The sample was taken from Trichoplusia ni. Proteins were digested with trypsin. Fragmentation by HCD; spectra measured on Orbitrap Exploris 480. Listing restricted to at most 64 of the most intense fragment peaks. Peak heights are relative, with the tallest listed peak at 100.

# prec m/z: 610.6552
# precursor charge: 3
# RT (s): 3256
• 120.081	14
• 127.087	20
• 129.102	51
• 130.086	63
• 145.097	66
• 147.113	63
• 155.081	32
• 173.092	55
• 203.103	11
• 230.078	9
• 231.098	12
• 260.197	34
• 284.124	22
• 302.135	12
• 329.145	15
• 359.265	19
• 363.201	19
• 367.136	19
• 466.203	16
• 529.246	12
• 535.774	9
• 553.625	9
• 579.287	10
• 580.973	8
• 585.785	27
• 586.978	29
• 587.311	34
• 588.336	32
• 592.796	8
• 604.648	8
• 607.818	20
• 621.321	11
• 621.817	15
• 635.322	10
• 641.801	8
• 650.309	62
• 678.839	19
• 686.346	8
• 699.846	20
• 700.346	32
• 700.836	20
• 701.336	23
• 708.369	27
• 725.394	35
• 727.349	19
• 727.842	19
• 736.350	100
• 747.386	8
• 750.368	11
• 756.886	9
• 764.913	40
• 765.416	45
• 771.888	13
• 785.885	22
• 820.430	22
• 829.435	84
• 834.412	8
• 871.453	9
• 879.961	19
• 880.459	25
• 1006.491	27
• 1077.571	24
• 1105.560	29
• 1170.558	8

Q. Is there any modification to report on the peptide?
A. None to report.

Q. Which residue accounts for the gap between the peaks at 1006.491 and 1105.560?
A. The gap amounts to 99.069; the matching residue is valine (V) at residue mass 99.068.

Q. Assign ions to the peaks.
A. 147.11 y1 +K; 260.20 y2 +L; 359.27 y3 +V; 588.34 y5 +ND; 725.39 y6 +H; 363.20 y6(2+); 708.37 y12(2+); 764.91 y13(2+) +L; 829.44 y14(2+) +E; 879.96 y15(2+) +T; 586.98 y15(3+); 173.09 b2 +AT; 302.14 b3 +E; 1006.49 b9; 1105.56 b10 +V; 621.82 b11(2+) +H; 678.84 b12(2+) +N; 736.35 b13(2+) +D; 785.89 b14(2+) +V; 129.10 y1-H2O; 130.09 y1-NH3; 820.43 y14-H2O(2+); 871.45 y15-NH3(2+); 155.08 b2-H2O; 284.12 b3-H2O; 727.35 b13-H2O(2+); 727.84 b13-NH3(2+); 145.10 a2; 1077.57 a10; 604.65 p-H2O(3+); 203.10 internal-TE-CO; 230.08 internal-ND; 231.10 internal-TE; 329.15 internal-NDV; 367.14 internal-HND; 466.20 internal-VHND; 120.08 imm. F; 587.31 y15(3+) M+1; 765.42 y13(2+) M+1; 880.46 y15(2+) M+1

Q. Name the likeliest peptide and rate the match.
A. ATELFRSSNVHNDVLK (almost certain)